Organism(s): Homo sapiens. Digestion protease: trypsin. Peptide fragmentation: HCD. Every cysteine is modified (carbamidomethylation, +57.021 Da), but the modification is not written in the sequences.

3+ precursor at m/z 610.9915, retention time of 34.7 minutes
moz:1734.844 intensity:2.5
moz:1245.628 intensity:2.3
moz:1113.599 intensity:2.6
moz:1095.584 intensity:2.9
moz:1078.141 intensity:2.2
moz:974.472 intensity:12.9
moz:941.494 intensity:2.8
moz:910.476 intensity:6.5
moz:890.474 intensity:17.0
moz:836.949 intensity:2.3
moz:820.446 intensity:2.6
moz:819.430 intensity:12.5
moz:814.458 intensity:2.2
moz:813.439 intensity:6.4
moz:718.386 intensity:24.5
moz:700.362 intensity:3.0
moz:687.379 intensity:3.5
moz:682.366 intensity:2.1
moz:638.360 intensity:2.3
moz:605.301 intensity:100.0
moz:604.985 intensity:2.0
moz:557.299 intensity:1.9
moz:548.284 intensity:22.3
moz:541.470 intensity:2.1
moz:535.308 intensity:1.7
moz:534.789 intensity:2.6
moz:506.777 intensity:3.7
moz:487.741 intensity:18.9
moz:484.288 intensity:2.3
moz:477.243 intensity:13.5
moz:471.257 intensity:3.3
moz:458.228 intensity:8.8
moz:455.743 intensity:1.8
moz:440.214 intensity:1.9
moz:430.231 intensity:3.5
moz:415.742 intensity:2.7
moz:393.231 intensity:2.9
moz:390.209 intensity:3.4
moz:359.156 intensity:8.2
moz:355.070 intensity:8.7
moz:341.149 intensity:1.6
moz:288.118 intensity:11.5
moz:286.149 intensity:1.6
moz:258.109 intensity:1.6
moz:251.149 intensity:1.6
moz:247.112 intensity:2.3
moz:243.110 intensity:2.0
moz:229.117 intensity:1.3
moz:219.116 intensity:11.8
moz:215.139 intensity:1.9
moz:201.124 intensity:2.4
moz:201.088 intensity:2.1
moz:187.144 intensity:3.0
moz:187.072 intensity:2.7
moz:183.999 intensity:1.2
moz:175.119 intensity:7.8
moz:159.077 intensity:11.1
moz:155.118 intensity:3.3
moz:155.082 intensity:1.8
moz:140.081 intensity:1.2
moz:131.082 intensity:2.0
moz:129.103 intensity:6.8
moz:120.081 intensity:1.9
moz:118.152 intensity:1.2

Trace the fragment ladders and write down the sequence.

With m/z 610.9915 and charge 3+, the precursor has a neutral mass of 1829.953 Da.

From a start of water plus a proton (19.018), the y ions read from the C-terminal end:
y1 175.119: +156.101 = R
y3 390.209: +215.090 = a gap, perhaps N + T, or Q + S
y4 477.243: +87.034 = S
y5 548.284: +71.041 = A
y6 605.301: +57.017 = G
y7 718.386: +113.085 = L/I
y8 819.430: +101.044 = T
y9 890.474: +71.044 = A
Last y ion to whole peptide (MH+): 940.49 = an unread stretch

Take a proton (1.007) as the start and read the b series from the N-terminus:
b2 159.077: +158.070 = a gap, perhaps A + S, or G + T
b3 288.118: +129.041 = E
b4 359.156: +71.038 = A
b5 458.228: +99.072 = V
b7 700.362: +242.134 = a gap, perhaps E + L/I, or K + N
b8 813.439: +113.077 = L/I
b9 941.494: +128.055 = Q
b? 1113.599: +172.105 = an unread stretch

These steps get as far as <gap 158.070>EAV<gap 242.134>LQATLGAS<gap 215.090>R, leaving the gaps open. Leu and Ile weigh the same, so both are written L.

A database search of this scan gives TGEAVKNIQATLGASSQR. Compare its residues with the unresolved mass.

158.070: TG, 158.069 by calculation
242.134: KN, 242.138 by calculation
215.090: SQ, 215.091 by calculation
Total: 1829.960 Da calculated, 1829.953 Da from the precursor.

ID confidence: 0.99
Peaks accounted for:
175.12: y1
390.21: y3
477.24: y4
548.28: y5
605.30: y6
718.39: y7
819.43: y8
890.47: y9
687.38: y13^2+
836.95: y16^2+
159.08: b2
288.12: b3
359.16: b4
458.23: b5
700.36: b7
813.44: b8
941.49: b9
471.26: b9^2+
506.78: b10^2+
1113.60: b11
557.30: b11^2+
286.15: y2-17
341.15: b4-18
440.21: b5-18
1095.58: b11-18
131.08: a2
430.23: a5
604.99: p-18^3+
187.07: int. GE
187.14: int. TL-28
201.09: int. EA
215.14: int. TL
258.11: int. GEA
484.29: int. KNIQ